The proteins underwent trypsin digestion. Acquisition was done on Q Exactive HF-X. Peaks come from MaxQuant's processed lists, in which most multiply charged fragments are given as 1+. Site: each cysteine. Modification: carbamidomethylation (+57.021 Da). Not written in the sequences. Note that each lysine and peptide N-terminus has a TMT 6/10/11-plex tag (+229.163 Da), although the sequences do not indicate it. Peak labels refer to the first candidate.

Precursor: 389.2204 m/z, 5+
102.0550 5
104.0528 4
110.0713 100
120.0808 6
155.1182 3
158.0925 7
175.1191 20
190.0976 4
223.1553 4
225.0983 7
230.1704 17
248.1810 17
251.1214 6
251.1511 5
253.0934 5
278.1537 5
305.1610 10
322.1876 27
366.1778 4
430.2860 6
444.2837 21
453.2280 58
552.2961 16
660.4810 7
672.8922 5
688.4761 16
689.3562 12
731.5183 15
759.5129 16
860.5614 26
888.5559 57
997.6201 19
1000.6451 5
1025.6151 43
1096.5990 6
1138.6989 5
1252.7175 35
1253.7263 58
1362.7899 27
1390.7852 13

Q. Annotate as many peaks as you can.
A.
- 110.0713: immonium H
- 1253.7263: b7
- 453.2280: y3
- 888.5559: b4
- 1025.6151: b5
- 322.1876: y2
- 1362.7899: a8
- 860.5614: a4
- 175.1191: y1
- 997.6201: a5
- 230.1704: cleaved tag
- 688.4761: b2
- 552.2961: y4
- 759.5129: b3
- 731.5183: a3
- 1390.7852: b8
- 689.3562: y5
- 305.1610: y2-NH3
- 225.0983: int(DH-CO)
- 660.4810: a2
- 158.0925: y1-NH3
- 120.0808: immonium F
- 253.0934: int(DH)
- 1138.6989: b6
- 251.1511: int(HL)
- 102.0550: immonium E
- 366.1778: int(HLD)
- 104.0528: immonium M
- 223.1553: int(HL-CO)

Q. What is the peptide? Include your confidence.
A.
1) TKAEHLDHVMFR: 0.99